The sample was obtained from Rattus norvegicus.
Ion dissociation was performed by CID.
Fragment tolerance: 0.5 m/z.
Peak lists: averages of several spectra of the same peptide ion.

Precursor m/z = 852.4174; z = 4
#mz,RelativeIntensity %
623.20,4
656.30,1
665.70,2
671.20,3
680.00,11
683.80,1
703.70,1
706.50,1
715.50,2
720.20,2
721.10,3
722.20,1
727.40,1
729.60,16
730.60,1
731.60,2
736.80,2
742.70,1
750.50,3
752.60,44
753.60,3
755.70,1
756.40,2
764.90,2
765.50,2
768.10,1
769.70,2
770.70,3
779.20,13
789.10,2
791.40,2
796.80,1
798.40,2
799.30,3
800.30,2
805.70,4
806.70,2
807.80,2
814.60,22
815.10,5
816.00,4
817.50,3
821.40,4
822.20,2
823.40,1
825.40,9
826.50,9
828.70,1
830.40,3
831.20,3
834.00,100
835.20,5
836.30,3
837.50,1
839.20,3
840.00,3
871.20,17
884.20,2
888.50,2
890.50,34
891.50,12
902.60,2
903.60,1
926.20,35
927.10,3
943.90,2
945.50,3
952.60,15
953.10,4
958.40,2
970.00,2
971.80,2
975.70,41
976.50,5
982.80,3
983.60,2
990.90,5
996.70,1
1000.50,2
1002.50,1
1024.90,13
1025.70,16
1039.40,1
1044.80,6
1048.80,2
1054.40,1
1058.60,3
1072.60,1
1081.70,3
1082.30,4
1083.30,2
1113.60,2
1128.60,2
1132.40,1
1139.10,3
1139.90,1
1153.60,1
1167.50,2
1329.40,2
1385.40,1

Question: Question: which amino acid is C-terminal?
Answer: That is lysine (K).

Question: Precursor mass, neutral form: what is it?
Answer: 3405.640 Da, the result of (m/z minus 1.00728) times 4.

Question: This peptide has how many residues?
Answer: Peptide length = 30 residues.

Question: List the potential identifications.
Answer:
* FQAKDPEEQGDIVVALYPYDGIHPDDLSFK (confidence 99%)

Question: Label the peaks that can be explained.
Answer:
834.00	y14^2
752.60	y13^2
975.70	y17^2
926.20	y16^2
890.50	y15^2
814.60	b15^2
871.20	b16^2
729.60	b13^2
952.60	b17^2
779.20	b14^2 or y21^3
1024.90	y18^2
680.00	b12^2
821.40	y7
945.50	b8
1139.10	y20^2

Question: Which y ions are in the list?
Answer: y7, y13, y14, y15, y16, y17, y18 and y20.